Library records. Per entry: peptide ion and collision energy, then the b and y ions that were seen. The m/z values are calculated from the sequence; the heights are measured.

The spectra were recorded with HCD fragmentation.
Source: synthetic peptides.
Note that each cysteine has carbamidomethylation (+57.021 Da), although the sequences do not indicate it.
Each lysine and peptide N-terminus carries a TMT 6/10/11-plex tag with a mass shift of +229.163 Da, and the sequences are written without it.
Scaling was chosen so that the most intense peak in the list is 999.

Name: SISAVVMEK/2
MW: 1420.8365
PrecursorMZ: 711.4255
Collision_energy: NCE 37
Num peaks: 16
317.202 769 b(1)
376.276 929 y(1)
430.286 400 b(2)
505.318 370 y(2)
517.318 500 b(3)
588.355 949 b(4)
636.359 629 y(3)
687.424 999 b(5)
735.427 609 y(4)
786.492 629 b(6)
834.496 310 y(5)
905.533 150 y(6)
917.533 230 b(7)
992.565 420 y(7)
1046.575 200 b(8)
1105.649 130 y(8)

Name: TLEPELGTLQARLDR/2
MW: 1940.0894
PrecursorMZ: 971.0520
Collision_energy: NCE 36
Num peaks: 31
175.119 380 y(1)
290.146 20 y(2)
331.218 430 b(1)
403.230 40 y(3)
444.302 250 b(2)
571.836 30 y(10)++
573.345 779 b(3)
630.368 20 y(5)
670.397 20 b(4)
684.883 210 y(12)++
749.405 20 y(13)++
758.427 10 y(6)
769.941 60 b(12)++
799.440 180 b(5)
805.947 30 y(14)++
826.483 20 b(13)++
871.511 20 y(7)
883.996 999 b(14)++
912.524 80 b(6)
969.545 60 b(7)
1029.580 20 y(9)
1070.593 60 b(8)
1142.664 30 y(10)
1183.677 40 b(9)
1271.707 10 y(11)
1311.736 40 b(10)
1368.759 90 y(12)
1497.802 10 y(13)
1538.874 30 b(12)
1610.886 50 y(14)
1766.985 140 b(14)

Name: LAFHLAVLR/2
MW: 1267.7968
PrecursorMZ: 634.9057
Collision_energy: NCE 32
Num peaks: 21
175.119 939 y(1)
288.203 90 y(2)
343.254 440 b(1)
349.713 350 b(4)++
387.271 60 y(3)
406.255 390 b(5)++
414.291 320 b(2)
441.774 969 b(6)++
458.309 120 y(4)
491.308 569 b(7)++
547.850 140 b(8)++
561.360 330 b(3)
571.393 160 y(5)
698.419 360 b(4)
708.452 340 y(6)
811.503 420 b(5)
855.520 420 y(7)
882.540 380 b(6)
926.557 999 y(8)
981.608 500 b(7)
1094.692 450 b(8)

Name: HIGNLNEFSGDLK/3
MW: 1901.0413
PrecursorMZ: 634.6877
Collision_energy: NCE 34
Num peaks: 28
245.184 10 y(2)++
269.171 40 b(3)++
326.192 599 b(4)++
367.229 240 b(1)
374.724 10 y(5)++
376.276 569 y(1)
382.734 360 b(5)++
439.756 739 b(6)++
448.258 20 y(6)++
480.313 170 b(2)
489.360 569 y(2)
504.277 999 b(7)++
537.335 80 b(3)
569.801 30 y(8)++
577.811 70 b(8)++
604.387 150 y(3)
621.327 20 b(9)++
651.378 240 b(4)
661.408 450 y(4)
707.352 30 b(11)++
748.440 549 y(5)
764.462 140 b(5)
878.505 90 b(6)
895.509 170 y(6)
1007.547 120 b(7)
1024.551 40 y(7)
1138.594 30 y(8)
1154.616 10 b(8)

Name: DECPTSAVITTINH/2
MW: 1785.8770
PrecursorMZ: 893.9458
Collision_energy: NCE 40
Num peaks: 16
156.077 999 y(1)
270.120 420 y(2)
345.197 340 b(1)
383.204 50 y(3)
474.240 340 b(2)
484.251 40 y(4)
585.299 30 y(5)
634.270 729 b(3)
731.323 50 b(4)
832.371 160 b(5)
919.403 330 b(6)
990.440 709 b(7)
1089.508 490 b(8)
1202.592 130 b(9)
1303.640 30 b(10)
1404.688 20 b(11)

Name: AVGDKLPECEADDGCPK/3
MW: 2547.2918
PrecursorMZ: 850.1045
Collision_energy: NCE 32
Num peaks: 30
301.207 280 b(1)
376.276 90 y(1)
400.276 220 b(2)
457.297 50 b(3)
465.295 280 b(5)++
473.328 999 y(2)
521.837 919 b(6)++
570.363 50 b(7)++
572.324 669 b(4)
633.359 90 y(3)
634.884 470 b(8)++
690.381 959 y(4)
714.900 160 b(9)++
753.824 140 y(11)++
779.421 470 b(10)++
805.408 529 y(5)
810.366 30 y(12)++
814.940 350 b(11)++
872.453 749 b(12)++
920.435 150 y(6)
929.966 949 b(13)++
988.995 380 y(13)++
991.472 190 y(7)
1038.493 220 b(15)++
1042.666 170 b(6)
1046.508 30 y(14)++
1075.019 140 y(15)++
1120.514 60 y(8)
1124.553 90 y(16)++
1506.640 110 y(11)